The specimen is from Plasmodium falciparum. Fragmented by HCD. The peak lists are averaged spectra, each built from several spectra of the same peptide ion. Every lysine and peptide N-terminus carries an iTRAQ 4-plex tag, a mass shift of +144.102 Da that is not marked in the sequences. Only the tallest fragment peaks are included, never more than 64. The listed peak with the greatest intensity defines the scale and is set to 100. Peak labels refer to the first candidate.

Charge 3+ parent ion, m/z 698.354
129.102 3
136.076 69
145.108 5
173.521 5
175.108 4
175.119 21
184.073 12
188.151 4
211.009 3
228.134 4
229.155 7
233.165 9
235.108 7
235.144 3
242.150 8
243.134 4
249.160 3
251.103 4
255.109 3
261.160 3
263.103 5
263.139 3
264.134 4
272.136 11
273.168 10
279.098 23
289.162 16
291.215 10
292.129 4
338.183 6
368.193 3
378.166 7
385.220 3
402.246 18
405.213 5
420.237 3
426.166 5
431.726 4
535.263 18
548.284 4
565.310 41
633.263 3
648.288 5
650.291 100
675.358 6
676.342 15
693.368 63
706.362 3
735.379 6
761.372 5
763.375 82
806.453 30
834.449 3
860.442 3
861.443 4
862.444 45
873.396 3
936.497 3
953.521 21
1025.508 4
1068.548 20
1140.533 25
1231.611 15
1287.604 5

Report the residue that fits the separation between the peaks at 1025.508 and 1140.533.
The interval measures 115.025 and matches aspartate (D), residue mass 115.027.

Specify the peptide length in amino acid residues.
The peptide is 15 residues long.

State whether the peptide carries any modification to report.
No modification to report.

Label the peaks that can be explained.
imm. Y (136.076), intact tag (145.108), y1 (175.119), IN internal (228.134), FI-CO internal (233.165), FD-CO internal (235.108), VY-CO internal (235.144), IQ internal (242.150), YD-CO internal (251.103), FI internal (261.160), FD internal (263.103), VY internal (263.139), QY-CO internal (264.134), y2-NH3 (272.136), b1 (273.168), YD internal (279.098), y2 (289.162), QY internal (292.129), VYD internal (378.166), y3-NH3 (385.220), y3 (402.246), IQY internal (405.213), b2 (420.237), YDF internal (426.166), b3 (535.263), y4-NH3 (548.284), y4 (565.310), b4-NH3 (633.263), b4 (650.291), y5-NH3 (676.342), y5 (693.368), a5 (735.379), b5 (763.375), y6 (806.453), a6 (834.449), b6 (862.444), y7-NH3 (936.497), y7 (953.521), b7 (1025.508), y8 (1068.548), b8 (1140.533), y9 (1231.611), b9 (1287.604)

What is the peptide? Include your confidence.
QFDDIVYDFIQYINR (prob. 0.99)